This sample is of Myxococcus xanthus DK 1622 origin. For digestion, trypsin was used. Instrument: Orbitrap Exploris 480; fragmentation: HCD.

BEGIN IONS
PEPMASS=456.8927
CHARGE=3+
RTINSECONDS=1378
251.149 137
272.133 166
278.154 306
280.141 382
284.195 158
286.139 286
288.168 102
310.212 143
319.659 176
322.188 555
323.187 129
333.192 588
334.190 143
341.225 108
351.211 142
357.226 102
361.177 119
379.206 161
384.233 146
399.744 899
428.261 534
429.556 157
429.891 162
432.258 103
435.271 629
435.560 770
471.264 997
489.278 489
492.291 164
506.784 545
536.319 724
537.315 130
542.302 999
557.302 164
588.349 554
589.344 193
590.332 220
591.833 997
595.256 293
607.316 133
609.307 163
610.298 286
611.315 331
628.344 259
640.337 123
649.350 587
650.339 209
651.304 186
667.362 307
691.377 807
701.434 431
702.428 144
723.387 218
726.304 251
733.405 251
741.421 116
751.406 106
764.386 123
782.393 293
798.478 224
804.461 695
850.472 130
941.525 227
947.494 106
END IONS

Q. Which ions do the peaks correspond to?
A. y2 322.19, y3 435.27, y4 536.32, y5 667.36, y6 782.39, y10++ 611.32, y5-H2O 649.35, y5-NH3 650.34, y6-H2O 764.39, precursor-CH4SO+++ 435.56

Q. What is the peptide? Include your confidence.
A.
* M[Oxidation]PDKVDMTIFR, probability 99%
Likely interfering peptide: ADVAAHITGTVWK/3 at m/z 456.91, with b3 286.14, y2 333.19, y3 432.26, y5 590.33, y6 691.38, y7 804.46, y8 941.53